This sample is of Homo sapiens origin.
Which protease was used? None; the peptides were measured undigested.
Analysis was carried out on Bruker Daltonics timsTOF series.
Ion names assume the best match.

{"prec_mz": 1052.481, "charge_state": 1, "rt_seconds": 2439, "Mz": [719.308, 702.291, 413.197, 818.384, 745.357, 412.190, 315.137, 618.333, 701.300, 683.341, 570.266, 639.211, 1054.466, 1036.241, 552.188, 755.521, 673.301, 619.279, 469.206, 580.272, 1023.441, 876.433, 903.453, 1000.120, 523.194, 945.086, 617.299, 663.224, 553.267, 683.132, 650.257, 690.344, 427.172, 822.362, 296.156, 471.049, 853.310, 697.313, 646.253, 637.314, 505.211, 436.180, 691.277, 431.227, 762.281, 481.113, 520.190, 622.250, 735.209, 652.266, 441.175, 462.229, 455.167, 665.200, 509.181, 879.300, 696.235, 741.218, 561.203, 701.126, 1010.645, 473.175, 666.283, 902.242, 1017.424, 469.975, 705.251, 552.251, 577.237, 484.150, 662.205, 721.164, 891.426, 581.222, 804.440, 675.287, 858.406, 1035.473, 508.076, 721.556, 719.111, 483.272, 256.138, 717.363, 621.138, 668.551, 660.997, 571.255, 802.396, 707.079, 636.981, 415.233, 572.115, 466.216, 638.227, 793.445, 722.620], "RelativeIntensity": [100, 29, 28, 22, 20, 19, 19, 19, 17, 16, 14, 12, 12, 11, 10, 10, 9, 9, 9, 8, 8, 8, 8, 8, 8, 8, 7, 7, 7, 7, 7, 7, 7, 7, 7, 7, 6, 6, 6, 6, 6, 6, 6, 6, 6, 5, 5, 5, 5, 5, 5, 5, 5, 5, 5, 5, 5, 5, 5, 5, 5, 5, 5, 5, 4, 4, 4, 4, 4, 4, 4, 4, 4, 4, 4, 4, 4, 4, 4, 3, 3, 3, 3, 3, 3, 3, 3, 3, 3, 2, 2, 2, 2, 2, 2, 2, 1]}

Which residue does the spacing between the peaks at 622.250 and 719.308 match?
The gap comes to 97.058. The residue that fits is proline (P), residue mass 97.053.

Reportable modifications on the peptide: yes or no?
None.

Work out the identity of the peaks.
412.190: int PWQ, 413.197: b4-18, 431.227: b4, 436.180: y4, 469.206: int PWQG, 570.266: int PWQGT, 617.299: b5, 622.250: y5, 701.300: y6-18, 702.291: y6-17, 717.363: a6, 719.308: y6, 745.357: b6, 802.396: b7, 818.384: y7, 903.453: b8, 1035.473: prec-17

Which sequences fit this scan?
YAVPWQGTM [0.99]

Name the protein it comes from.
Cystatin-C (CST3, P01034), residues 128 to 136.